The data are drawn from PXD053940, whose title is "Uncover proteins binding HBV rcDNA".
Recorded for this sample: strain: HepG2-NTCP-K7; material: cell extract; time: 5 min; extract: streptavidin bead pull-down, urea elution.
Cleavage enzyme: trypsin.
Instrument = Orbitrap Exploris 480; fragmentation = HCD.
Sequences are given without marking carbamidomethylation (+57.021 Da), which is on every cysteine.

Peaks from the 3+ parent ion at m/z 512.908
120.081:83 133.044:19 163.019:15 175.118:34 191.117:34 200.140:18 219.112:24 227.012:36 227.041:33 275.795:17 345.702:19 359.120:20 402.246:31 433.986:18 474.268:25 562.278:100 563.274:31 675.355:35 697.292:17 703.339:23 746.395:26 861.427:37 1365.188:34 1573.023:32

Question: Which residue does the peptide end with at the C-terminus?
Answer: R, that is, arginine.

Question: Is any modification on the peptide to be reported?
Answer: No modifications to list.

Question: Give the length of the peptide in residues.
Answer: A total of 13 residues.

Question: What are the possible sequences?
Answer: AFENDVDALCNLR
Chance of being right: 0.99
Competing matches: none

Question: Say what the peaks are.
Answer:
120.081  imm F
133.044  imm C(cam)
175.118  y1
191.117  a2
219.112  b2
359.120  internal-END
402.246  y3
562.278  y4
675.355  y5
746.395  y6
861.427  y7

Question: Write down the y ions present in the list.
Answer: y1, y3, y4, y5, y6 and y7.

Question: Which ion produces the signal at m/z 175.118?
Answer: m/z 175.118 = y1; the last residue (R), charge 1+.

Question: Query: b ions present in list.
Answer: b2.